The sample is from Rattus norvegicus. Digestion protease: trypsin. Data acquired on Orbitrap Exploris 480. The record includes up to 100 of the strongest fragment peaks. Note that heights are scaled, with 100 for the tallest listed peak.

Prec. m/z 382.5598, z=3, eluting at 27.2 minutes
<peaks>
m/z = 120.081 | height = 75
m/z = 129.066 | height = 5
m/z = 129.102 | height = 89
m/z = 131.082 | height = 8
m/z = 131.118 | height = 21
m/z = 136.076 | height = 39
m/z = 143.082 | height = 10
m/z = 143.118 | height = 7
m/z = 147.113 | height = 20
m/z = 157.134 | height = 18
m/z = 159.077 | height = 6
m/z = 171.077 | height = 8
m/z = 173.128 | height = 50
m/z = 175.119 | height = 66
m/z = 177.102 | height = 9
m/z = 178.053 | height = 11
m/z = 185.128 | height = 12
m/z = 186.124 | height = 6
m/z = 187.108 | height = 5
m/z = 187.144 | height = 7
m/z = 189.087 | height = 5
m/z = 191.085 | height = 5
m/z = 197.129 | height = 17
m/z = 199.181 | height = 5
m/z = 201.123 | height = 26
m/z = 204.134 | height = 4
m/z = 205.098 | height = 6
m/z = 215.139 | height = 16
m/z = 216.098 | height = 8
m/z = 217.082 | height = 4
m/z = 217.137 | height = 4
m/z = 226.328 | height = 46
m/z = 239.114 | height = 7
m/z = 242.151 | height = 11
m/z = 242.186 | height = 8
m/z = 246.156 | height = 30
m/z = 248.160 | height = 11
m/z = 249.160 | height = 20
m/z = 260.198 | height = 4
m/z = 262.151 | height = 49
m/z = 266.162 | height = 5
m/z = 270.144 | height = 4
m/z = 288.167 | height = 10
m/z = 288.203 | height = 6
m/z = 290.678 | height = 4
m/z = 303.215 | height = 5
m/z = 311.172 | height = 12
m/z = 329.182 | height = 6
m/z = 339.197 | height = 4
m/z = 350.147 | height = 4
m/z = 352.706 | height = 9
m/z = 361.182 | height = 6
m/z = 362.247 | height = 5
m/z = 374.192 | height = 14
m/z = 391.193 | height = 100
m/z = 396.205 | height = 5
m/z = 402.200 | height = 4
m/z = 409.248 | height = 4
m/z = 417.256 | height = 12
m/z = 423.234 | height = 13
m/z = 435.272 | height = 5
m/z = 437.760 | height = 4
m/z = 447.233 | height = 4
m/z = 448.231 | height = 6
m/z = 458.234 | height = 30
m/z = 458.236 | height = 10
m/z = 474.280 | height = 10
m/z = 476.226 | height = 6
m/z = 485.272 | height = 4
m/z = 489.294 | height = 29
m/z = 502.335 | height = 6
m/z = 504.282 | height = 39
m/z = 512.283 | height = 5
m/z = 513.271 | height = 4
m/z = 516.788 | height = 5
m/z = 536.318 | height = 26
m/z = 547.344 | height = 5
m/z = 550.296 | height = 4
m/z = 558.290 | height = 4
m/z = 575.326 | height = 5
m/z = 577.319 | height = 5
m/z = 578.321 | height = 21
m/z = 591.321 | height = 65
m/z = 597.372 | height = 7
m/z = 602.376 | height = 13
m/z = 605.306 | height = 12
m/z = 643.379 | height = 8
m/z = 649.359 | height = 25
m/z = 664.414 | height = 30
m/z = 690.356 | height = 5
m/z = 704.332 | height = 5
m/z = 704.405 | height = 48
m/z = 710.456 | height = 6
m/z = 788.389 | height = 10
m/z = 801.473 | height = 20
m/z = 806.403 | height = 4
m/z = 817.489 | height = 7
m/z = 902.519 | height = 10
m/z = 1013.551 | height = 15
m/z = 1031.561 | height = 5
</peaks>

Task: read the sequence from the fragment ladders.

The precursor ion at m/z 382.5598 carries charge 3+, so its neutral mass is 1144.658 Da.

Beginning at water plus a proton (19.018), read the y ions from the C-terminus:
y1 175.119: +156.101 = R
y2 303.215: +128.096 = K
y 417.256: +114.041 = a mass that would fit N, or G + G
y 591.321: +174.065 = a mass that would fit S + S
y 704.405: +113.084 = L/I
y 817.489: +113.084 = L/I
Remaining mass between the last y ion and MH+: 328.18 = a gap of unknown composition

b series, reading in from the N-terminus, initial value a proton (1.007):
b2 242.151: +241.144 = possibly L/I + Q
b3 329.182: +87.031 = S

The steps fix <gap 241.144>SLL<gap 174.065><gap 114.041>KR, where a mass stands for residues that they leave open. I and L are not distinguished.

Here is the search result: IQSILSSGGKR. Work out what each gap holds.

241.144 Da is IQ, whose residues add up to 241.143.
174.065 Da is SS, whose residues add up to 174.064.
114.041 Da is GG, whose residues add up to 114.043.
The peptide's calculated mass is 1144.656 Da.

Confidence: 99%
Peak annotations: 175.119 = y1; 242.151 = b2; 303.215 = y2; 311.172 = b3-H2O; 329.182 = b3; 352.706 = y7++; 409.248 = y8++; 417.256 = y4; 591.321 = y6; 704.405 = y7; 817.489 = y8